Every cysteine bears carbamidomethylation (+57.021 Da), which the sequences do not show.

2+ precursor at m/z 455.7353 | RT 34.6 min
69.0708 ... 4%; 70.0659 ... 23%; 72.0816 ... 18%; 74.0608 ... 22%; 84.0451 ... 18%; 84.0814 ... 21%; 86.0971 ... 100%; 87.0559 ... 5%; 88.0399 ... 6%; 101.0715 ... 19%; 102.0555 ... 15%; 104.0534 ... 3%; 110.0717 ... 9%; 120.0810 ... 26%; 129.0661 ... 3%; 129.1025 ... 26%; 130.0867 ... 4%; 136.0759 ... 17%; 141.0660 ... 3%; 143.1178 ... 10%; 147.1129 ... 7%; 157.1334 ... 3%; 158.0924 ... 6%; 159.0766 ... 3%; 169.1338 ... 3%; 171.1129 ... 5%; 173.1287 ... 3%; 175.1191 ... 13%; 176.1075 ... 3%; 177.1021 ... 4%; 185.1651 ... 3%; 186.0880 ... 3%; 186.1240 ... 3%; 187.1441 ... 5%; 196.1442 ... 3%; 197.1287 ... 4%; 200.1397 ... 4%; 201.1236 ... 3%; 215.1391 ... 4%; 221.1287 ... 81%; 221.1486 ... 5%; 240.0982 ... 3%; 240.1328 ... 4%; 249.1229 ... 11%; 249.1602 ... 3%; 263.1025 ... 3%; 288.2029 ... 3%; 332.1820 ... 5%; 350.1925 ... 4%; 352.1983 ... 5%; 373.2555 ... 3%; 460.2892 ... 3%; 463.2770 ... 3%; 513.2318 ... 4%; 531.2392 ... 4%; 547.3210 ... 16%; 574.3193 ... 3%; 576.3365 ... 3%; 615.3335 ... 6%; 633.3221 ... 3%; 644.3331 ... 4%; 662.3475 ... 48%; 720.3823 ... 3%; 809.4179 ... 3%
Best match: TFDSSVVR (99%)
PTMs: none
Formula: C39H63N11O14
Calculated mass: 909.4556 Da
Matched intensity: 39%
Backbone bonds with an ion: 6 of 7
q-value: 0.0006
Protein's organism: Giardia intestinalis
Residues whose order the peaks leave open: none
Annotation:
69.0708 ... 4% [?]; 70.0659 ... 23% [?]; 72.0816 ... 18% [imm(V)]; 74.0608 ... 22% [a1]; 84.0451 ... 18% [?]; 84.0814 ... 21% [?]; 86.0971 ... 100% [?]; 87.0559 ... 5% [?]; 88.0399 ... 6% [imm(D)]; 101.0715 ... 19% [?]; 102.0555 ... 15% [?]; 104.0534 ... 3% [?]; 110.0717 ... 9% [?]; 120.0810 ... 26% [imm(F)]; 129.0661 ... 3% [?]; 129.1025 ... 26% [?]; 130.0867 ... 4% [?]; 136.0759 ... 17% [?]; 141.0660 ... 3% [?]; 143.1178 ... 10% [?]; 147.1129 ... 7% [?]; 157.1334 ... 3% [?]; 158.0924 ... 6% [y1-NH3]; 159.0766 ... 3% [?]; 169.1338 ... 3% [?]; 171.1129 ... 5% [?]; 173.1287 ... 3% [?]; 175.1191 ... 13% [y1]; 176.1075 ... 3% [?]; 177.1021 ... 4% [?]; 185.1651 ... 3% [?]; 186.0880 ... 3% [?]; 186.1240 ... 3% [?]; 187.1441 ... 5% [?]; 196.1442 ... 3% [?]; 197.1287 ... 4% [?]; 200.1397 ... 4% [?]; 201.1236 ... 3% [?]; 215.1391 ... 4% [?]; 221.1287 ... 81% [a2]; 221.1486 ... 5% [?]; 240.0982 ... 3% [?]; 240.1328 ... 4% [?]; 249.1229 ... 11% [b2]; 249.1602 ... 3% [?]; 263.1025 ... 3% [?]; 288.2029 ... 3% [?]; 332.1820 ... 5% [?]; 350.1925 ... 4% [?]; 352.1983 ... 5% [?]; 373.2555 ... 3% [y3]; 460.2892 ... 3% [y4]; 463.2770 ... 3% [?]; 513.2318 ... 4% [?]; 531.2392 ... 4% [?]; 547.3210 ... 16% [y5]; 574.3193 ... 3% [?]; 576.3365 ... 3% [?]; 615.3335 ... 6% [?]; 633.3221 ... 3% [?]; 644.3331 ... 4% [y6-H2O]; 662.3475 ... 48% [y6]; 720.3823 ... 3% [?]; 809.4179 ... 3% [y7]

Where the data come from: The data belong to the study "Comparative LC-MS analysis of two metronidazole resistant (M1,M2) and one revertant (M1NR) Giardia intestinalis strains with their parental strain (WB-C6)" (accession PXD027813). In terms of species, the sample is from Giardia lamblia ATCC 50803. Digestion enzyme: trypsin. Instrument: Q Exactive Plus (fragmentation by HCD).